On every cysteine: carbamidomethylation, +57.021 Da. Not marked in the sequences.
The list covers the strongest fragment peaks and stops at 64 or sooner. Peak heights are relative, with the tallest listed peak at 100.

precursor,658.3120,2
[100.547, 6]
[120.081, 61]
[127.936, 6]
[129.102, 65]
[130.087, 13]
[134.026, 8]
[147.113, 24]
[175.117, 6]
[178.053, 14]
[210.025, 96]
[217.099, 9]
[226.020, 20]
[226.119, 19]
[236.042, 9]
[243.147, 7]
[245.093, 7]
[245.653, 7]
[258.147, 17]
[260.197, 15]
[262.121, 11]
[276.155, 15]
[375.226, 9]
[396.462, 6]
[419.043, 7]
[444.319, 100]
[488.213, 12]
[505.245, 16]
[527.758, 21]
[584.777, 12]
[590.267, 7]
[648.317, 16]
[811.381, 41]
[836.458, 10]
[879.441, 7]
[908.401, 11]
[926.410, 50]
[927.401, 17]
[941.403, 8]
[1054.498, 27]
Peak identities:
  147.113 y1
  276.155 y2
  375.226 y3
  648.317 y6
  811.381 y7
  926.410 y8
  1054.498 y9
  527.758 y9++
  584.777 y10++
  262.121 b2
  505.245 b4
  941.403 b8
  129.102 y1-H2O
  130.087 y1-NH3
  258.147 y2-H2O
  908.401 y8-H2O
  245.093 b2-NH3
  488.213 b4-NH3
  243.147 NK internal
  120.081 Imm-F
Sequences that fit:
  FNKDYGSEVEK | 99%
PTMs: none
Calculated monoisotopic mass: 1314.6092 Da
Share of listed intensity explained: 54%
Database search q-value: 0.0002
Residues the ladder does not order: G6-E8

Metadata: Proteins were digested with trypsin. Measured on Q Exactive (HCD).